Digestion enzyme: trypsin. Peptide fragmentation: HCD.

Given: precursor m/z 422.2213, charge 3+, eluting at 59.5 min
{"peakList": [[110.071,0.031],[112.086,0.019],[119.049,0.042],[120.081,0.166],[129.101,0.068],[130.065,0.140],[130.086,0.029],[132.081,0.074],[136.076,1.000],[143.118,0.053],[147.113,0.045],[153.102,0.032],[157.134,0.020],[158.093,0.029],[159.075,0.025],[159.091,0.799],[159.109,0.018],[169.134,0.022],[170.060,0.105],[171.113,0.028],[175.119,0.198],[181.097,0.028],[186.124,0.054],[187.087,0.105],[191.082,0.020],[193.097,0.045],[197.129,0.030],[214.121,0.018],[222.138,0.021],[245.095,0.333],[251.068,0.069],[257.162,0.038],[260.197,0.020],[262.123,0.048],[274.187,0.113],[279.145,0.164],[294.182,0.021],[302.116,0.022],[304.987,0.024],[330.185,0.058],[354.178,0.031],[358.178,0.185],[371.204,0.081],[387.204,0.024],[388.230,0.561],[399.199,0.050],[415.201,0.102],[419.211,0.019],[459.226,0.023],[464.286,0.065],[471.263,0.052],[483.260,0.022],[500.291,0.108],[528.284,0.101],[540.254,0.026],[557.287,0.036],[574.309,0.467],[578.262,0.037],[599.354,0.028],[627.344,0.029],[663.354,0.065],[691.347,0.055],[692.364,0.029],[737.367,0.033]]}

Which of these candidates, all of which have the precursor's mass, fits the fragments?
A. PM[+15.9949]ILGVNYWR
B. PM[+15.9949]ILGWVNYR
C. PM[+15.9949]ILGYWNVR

C fits best. Series b and y, matched ions: 7 for A, 6 for B and 10 for C.

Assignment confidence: confident
Fragment assignments:
112.086,Imm-R-NH3
136.076,Imm-Y
143.118,int(LG-CO)
158.093,y1-NH3
159.091,Imm-W
171.113,int(LG)
175.119,y1
181.097,b2-CH4SO
245.095,b2
257.162,y2-NH3
274.187,y2
279.145,y4-NH3++
294.182,b3-CH4SO
330.185,a3
358.178,b3
371.204,y3-NH3
388.230,y3
464.286,b5-CH4SO
471.263,b4
500.291,a5
528.284,b5
557.287,y4-NH3
574.309,y4
663.354,a6
691.347,b6
737.367,y5